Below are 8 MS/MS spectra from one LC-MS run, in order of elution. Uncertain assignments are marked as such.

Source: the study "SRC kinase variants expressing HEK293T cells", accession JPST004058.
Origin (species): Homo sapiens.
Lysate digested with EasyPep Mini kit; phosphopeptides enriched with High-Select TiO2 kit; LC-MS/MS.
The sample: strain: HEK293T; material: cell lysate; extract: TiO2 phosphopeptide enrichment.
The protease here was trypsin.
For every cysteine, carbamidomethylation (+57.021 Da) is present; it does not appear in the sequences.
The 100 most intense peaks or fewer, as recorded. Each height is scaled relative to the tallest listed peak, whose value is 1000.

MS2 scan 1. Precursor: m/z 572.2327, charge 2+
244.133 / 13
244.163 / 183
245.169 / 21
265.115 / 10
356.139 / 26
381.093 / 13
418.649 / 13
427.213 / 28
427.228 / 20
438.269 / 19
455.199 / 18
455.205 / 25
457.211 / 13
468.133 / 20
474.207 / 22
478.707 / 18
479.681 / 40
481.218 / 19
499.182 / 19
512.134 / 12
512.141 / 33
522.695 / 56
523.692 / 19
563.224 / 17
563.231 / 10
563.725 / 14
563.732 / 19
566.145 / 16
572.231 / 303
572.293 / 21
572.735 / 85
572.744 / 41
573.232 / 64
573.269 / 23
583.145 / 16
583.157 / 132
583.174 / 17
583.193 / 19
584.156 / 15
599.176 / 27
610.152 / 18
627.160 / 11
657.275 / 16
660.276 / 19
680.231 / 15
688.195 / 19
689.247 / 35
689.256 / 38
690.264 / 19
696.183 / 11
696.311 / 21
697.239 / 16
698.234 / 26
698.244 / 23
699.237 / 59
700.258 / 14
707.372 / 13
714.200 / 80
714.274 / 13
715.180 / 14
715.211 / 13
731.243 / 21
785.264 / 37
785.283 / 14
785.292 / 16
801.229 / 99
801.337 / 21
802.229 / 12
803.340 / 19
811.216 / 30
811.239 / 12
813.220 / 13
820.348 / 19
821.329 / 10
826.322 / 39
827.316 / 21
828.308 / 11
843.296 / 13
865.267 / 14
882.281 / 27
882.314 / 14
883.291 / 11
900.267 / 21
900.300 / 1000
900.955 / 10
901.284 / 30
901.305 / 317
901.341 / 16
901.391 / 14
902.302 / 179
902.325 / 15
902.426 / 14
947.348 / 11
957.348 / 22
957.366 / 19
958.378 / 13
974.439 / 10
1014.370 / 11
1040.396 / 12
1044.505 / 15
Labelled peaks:
| m/z | ion |
|---|---|
| 244.16 | y2 +PK |
| 689.26 | y5 +Y(ph)SD |
| 826.32 | y6 +H |
| 957.35 | y7 +M |
| 522.70 | y8++ +S |
| 455.21 | b4 |
| 698.23 | b5 +Y(ph) |
| 785.26 | b6 +S |
| 900.30 | b7 +D |
| 499.18 | b8++ +P |
| 680.23 | b5-H2O |
| 882.28 | b7-H2O |
| 427.21 | a4 |
| 563.22 | prec-H2O++ |
| 572.23 | prec++ |
| 356.14 | internal SMH |
| 381.09 | internal HY(ph) |
| 512.13 | internal MHY(ph) |
| 583.16 | internal HY(ph)SD |
| 245.17 | y2 isotope |
| 563.73 | prec-H2O++ isotope |
| 572.74 | prec++ isotope |
| 573.23 | prec++ 2nd isotope |
| 584.16 | internal HY(ph)SD isotope |
| 690.26 | y5 isotope |
| 883.29 | b7-H2O isotope |
| 901.31 | b7 isotope |
| 902.30 | b7 2nd isotope |
Peptide candidates:
1. VSMHY(ph)SDPK, 0.99
Modified residues: phosphorylation on Y5
Formula: C46H71N12O18PS
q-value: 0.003
Measured neutral mass: 1142.451 Da

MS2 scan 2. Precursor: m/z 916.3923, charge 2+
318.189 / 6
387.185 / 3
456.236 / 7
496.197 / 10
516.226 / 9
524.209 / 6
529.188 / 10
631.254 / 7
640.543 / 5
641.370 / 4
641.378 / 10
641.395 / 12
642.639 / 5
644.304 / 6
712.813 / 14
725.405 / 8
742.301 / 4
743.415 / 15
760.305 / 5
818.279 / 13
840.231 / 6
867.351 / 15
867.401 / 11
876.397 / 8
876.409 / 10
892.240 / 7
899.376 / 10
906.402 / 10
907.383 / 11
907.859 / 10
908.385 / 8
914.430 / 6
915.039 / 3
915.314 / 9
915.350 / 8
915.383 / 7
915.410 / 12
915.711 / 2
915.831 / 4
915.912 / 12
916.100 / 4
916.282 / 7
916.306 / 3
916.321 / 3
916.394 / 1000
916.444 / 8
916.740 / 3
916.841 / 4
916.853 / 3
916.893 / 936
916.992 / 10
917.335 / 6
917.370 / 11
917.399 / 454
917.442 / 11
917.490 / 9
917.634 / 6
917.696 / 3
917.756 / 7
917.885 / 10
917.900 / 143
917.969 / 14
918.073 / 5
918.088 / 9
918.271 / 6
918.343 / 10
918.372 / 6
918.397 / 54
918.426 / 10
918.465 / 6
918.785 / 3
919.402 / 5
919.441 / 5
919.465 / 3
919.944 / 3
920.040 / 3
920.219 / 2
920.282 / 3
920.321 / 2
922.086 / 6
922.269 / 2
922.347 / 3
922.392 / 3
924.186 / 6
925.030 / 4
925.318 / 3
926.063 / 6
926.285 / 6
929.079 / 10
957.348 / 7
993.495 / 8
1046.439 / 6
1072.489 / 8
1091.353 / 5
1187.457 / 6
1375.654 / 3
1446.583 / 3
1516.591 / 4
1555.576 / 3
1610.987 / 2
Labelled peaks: no assignments
Peptide candidates: no confident match
Measured neutral mass: 1830.770 Da

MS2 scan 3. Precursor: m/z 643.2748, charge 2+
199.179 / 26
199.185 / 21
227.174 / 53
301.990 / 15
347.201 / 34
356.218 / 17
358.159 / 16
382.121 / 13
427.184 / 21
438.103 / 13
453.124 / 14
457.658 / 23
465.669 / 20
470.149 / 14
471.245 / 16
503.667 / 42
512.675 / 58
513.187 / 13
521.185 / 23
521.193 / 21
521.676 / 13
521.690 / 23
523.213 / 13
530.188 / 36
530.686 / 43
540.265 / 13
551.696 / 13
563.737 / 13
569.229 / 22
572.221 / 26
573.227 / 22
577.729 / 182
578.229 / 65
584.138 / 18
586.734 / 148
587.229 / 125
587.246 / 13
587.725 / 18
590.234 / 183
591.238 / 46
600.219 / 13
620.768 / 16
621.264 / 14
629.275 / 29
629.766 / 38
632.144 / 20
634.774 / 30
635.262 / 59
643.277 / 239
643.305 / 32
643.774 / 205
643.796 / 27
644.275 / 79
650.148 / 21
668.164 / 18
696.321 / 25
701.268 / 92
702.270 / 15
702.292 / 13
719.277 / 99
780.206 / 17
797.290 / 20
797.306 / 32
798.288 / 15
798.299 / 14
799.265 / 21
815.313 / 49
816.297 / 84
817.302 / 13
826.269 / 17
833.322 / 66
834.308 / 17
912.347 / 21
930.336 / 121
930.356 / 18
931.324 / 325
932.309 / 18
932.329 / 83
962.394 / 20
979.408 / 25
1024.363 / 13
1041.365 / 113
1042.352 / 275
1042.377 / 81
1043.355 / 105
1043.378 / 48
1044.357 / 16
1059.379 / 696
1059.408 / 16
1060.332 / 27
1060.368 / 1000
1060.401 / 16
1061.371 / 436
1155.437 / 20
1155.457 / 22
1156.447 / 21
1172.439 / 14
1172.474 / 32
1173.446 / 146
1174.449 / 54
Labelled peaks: no assignments
Peptide candidates: no peptide assigned
Measured neutral mass: 1284.535 Da

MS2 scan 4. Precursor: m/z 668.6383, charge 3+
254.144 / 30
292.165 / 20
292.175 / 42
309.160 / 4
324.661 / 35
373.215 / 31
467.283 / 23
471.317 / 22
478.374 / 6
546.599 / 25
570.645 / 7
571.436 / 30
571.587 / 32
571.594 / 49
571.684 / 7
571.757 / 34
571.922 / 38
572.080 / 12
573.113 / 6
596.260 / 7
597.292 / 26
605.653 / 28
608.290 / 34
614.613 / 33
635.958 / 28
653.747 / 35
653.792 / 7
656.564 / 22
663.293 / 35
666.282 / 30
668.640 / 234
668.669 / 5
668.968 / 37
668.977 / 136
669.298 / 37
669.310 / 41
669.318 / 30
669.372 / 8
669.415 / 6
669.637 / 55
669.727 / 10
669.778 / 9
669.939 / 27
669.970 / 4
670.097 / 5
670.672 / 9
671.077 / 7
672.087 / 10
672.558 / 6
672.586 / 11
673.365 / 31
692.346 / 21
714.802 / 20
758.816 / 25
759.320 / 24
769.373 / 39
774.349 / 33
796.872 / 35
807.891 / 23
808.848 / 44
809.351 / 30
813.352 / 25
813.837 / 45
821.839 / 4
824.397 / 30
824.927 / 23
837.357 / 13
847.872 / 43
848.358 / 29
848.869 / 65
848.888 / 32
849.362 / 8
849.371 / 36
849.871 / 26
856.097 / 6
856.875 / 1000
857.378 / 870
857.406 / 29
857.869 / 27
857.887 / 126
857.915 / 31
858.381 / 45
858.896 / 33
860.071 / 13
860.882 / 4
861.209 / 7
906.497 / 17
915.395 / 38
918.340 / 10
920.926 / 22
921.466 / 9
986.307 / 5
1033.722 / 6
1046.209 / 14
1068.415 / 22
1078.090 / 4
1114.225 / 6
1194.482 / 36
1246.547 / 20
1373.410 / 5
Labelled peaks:
| m/z | ion |
|---|---|
| 596.26 | y4 |
| 1194.48 | y8 |
| 666.28 | y9++ +H |
| 758.82 | y11++ +AN |
| 856.88 | y13++ +PV |
| 571.59 | y13+++ |
| 920.93 | y14++ +K |
| 292.17 | b2 +YK |
| 673.37 | b6 |
| 915.40 | b14++ |
| 847.87 | y13-H2O++ |
| 848.36 | y13-NH3++ |
| 921.47 | b8-NH3 |
| 668.64 | prec+++ |
| 668.97 | prec+++ isotope |
| 668.98 | prec+++ isotope |
| 669.30 | prec+++ 2nd isotope |
| 669.31 | prec+++ 2nd isotope |
| 759.32 | y11++ isotope |
| 857.38 | y13++ isotope |
| 857.89 | y13++ 2nd isotope |
| 858.38 | y13++ 3rd isotope |
Peptide candidates:
1. YKPVANHQY(ph)NIEYER, 0.45
2. YKPVANHQYNIEY(ph)ER, 0.40
These differ only in where the modification sits.
Measured neutral mass: 2002.893 Da

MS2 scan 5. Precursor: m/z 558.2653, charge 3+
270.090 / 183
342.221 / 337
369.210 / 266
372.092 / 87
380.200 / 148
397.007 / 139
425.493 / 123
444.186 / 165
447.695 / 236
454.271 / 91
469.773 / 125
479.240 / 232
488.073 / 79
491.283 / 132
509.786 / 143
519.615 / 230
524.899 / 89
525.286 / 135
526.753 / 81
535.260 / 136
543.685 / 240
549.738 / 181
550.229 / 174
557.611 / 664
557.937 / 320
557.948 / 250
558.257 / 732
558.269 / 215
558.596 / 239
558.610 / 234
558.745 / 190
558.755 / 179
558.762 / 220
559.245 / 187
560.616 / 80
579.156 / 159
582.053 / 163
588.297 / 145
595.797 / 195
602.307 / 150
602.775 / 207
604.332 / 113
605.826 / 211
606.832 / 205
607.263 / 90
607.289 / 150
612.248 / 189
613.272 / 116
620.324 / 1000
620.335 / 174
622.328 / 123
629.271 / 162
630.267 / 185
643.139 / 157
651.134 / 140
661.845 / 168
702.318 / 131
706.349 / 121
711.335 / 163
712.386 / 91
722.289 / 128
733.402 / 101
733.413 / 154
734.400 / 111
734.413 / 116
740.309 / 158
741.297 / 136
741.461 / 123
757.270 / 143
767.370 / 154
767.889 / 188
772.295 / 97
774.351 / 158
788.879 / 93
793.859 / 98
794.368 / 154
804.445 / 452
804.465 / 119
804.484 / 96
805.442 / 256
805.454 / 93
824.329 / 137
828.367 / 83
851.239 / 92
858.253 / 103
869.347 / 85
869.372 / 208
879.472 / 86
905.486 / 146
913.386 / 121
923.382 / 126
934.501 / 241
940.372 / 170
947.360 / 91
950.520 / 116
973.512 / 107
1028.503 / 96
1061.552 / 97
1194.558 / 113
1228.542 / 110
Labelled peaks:
| m/z | ion |
|---|---|
| 491.28 | y4 |
| 620.32 | y5 +E |
| 733.41 | y6 +L |
| 804.45 | y7 +A |
| 1061.55 | y9 +QE |
| 369.21 | b4 |
| 612.25 | b5 +Y(ph) |
| 740.31 | b6 +Q |
| 869.35 | b7 +E |
| 940.37 | b8 +A |
| 602.31 | y5-H2O |
| 722.29 | b6-H2O |
| 558.27 | prec+++ |
| 734.41 | y6 isotope |
| 805.44 | y7 isotope |
Peptide candidates:
1. PGLTY(ph)QEALESEKK, 0.98
Modified residues: phosphorylation on Y5
Formula: C70H114N17O28P
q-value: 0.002
Measured neutral mass: 1671.774 Da

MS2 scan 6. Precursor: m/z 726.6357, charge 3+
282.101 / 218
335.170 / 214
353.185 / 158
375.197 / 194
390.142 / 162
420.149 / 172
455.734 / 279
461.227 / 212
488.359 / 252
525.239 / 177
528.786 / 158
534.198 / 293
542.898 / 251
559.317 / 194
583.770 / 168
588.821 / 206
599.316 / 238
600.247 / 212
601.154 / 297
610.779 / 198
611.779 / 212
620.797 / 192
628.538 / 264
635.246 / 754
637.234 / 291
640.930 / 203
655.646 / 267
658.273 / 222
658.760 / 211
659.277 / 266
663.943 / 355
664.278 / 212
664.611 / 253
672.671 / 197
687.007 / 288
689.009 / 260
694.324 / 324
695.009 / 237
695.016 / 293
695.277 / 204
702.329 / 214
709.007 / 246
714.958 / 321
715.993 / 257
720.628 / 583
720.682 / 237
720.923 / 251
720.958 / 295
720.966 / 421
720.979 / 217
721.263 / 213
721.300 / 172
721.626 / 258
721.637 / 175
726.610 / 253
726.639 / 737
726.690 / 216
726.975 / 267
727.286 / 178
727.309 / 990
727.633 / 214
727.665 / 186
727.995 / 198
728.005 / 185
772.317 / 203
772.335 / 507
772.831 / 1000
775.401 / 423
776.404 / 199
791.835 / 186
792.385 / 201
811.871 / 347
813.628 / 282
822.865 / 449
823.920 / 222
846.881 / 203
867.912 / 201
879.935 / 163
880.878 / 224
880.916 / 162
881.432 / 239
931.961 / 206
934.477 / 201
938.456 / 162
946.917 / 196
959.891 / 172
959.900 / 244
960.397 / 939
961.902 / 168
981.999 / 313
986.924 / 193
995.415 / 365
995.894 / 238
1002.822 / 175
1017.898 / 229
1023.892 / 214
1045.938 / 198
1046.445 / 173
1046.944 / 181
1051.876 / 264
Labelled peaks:
| m/z | ion |
|---|---|
| 390.14 | y2 +Y(ph)K |
| 772.34 | y12++ |
| 822.87 | y13++ +T |
| 959.89 | y15++ +CN |
| 995.42 | y16++ +A |
| 663.94 | y16+++ |
| 1045.94 | y17++ +T |
| 420.15 | b4 |
| 534.20 | b5 +N |
| 635.25 | b6 +T |
| 658.76 | y10-NH3++ |
| 720.63 | prec-H2O+++ |
| 726.64 | prec+++ |
| 664.28 | y16+++ isotope |
| 664.61 | y16+++ 2nd isotope |
| 720.96 | prec-H2O+++ isotope |
| 726.98 | prec+++ isotope |
| 1046.45 | y17++ isotope |
| 1046.94 | y17++ 2nd isotope |
Peptide candidates:
1. STACNTPLSNFESHQNY(ph)K, 0.70
Measured neutral mass: 2176.885 Da

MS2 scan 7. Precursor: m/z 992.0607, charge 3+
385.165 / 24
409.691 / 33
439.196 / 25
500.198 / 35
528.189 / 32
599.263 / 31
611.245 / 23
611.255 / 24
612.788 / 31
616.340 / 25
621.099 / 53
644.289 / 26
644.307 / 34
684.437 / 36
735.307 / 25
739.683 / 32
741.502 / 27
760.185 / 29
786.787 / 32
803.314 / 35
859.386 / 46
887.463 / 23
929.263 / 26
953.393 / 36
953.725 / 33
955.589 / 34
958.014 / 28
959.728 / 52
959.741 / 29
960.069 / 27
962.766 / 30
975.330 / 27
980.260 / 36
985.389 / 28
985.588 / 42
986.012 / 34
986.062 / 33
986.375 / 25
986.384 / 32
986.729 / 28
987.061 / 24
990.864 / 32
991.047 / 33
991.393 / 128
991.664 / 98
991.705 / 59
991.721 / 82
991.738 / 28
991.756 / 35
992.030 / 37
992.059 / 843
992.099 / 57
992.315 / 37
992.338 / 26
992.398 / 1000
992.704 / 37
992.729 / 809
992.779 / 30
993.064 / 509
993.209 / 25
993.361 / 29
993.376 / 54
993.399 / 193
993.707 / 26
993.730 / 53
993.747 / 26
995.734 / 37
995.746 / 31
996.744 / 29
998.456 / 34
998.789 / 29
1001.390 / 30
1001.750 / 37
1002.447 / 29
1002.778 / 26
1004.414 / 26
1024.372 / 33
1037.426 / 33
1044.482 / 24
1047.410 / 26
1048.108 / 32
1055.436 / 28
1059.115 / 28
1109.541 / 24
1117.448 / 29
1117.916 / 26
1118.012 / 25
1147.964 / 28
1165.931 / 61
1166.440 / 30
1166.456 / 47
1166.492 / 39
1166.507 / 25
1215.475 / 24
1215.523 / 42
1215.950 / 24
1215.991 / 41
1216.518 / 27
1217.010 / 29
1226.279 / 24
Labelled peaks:
| m/z | ion |
|---|---|
| 611.26 | y10++ |
| 786.79 | y13++ +PSS(ph) |
| 1165.93 | y20++ |
| 1215.48 | y21++ +V |
| 644.29 | b6 |
| 1044.48 | b10 |
| 1166.49 | y21-H3PO4++ |
| 528.19 | b5-NH3 |
| 986.06 | prec-H2O+++ |
| 986.38 | prec-NH3+++ |
| 992.06 | prec+++ |
| 1166.44 | y20++ isotope |
Peptide candidates:
1. SDDNLVVDVSNEDPSS(ph)PRGS(ph)PAHS(ph)PR, 0.25
Measured neutral mass: 2973.160 Da

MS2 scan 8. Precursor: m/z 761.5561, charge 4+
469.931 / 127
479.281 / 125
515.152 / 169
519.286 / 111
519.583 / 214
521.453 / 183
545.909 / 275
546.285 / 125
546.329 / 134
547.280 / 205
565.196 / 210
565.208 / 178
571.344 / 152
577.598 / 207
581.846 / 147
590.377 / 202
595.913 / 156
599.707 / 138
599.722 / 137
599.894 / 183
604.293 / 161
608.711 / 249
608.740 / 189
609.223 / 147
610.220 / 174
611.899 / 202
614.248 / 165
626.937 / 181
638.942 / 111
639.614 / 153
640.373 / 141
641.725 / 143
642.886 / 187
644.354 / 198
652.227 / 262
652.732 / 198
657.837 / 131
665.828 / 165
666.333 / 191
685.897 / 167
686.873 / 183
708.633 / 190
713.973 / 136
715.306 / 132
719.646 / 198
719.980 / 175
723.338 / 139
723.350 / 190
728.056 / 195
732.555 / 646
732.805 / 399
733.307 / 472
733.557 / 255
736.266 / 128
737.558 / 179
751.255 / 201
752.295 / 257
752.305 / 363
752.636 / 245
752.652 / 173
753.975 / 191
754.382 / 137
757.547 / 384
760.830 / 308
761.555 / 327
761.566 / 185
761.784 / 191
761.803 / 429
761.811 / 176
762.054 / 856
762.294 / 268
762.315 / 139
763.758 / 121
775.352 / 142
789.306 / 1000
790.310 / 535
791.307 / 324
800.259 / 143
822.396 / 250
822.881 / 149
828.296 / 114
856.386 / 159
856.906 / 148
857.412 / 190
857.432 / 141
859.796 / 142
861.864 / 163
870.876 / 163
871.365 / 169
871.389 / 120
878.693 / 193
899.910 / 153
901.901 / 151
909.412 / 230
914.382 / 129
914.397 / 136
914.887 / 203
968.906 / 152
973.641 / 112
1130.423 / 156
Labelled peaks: no assignments
Peptide candidates: unidentified
Measured neutral mass: 3042.195 Da